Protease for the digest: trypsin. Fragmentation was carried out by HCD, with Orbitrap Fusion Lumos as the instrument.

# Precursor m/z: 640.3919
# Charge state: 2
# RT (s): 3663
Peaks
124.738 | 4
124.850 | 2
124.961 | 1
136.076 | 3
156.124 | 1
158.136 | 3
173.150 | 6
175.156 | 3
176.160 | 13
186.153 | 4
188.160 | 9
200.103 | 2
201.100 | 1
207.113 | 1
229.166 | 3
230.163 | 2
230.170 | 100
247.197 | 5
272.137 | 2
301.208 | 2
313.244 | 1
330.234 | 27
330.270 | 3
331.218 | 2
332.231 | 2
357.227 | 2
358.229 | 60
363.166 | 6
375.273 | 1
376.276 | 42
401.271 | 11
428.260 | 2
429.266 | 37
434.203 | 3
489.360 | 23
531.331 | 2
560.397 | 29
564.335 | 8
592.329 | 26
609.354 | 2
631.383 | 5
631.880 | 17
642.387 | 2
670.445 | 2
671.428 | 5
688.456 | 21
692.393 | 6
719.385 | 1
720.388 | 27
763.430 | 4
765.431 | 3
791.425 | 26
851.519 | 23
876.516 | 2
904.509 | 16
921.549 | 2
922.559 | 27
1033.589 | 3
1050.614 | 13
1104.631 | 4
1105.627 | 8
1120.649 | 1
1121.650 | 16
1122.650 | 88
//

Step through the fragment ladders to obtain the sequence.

The precursor sits at m/z 640.3919 with charge 2+, so the neutral mass is 1278.769 Da.

y series from the C-terminal end, starting value H2O + H+ (19.018):
y1 376.276: +357.258 = K(+229.16)
y2 489.360: +113.084 = L/I
y3 560.397: +71.037 = A
y4 688.456: +128.059 = Q
y5 851.519: +163.063 = Y
y6 922.559: +71.040 = A
Subtracting the last y ion from MH+: 357.22 = Q with the terminal +229.16

b ions in order from the N-terminus, measured from a proton (1.007):
b1 358.229: +357.222 = Q with the terminal +229.16
b2 429.266: +71.037 = A
b3 592.329: +163.063 = Y
b4 720.388: +128.059 = Q
b5 791.425: +71.037 = A
b6 904.509: +113.084 = L/I
Whole peptide (MH+, less water) minus the last b ion: 357.26 = K(+229.16)

The peptide comes out as [+229.1629]-QAYQALK[+229.1629], calculated mass 1278.770 Da. The steps do not tell L from I, so the letters chosen there are not shown by the ladders.

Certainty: near certain
Assignments: y1 (376.276) | y2 (489.360) | y3 (560.397) | y4 (688.456) | y5 (851.519) | y6 (922.559) | b1 (358.229) | b2 (429.266) | b3 (592.329) | b4 (720.388) | b5 (791.425) | b6 (904.509) | y4-H2O (670.445) | y4-NH3 (671.428) | a1 (330.234) | a2 (401.271) | a3 (564.335) | a4 (692.393) | a5 (763.430) | a6 (876.516) | prec-H2O++ (631.383) | prec-NH3++ (631.880) | int QA (200.103) | int AYQ (363.166) | int AYQA (434.203) | imm Y (136.076) | tag ion (230.170)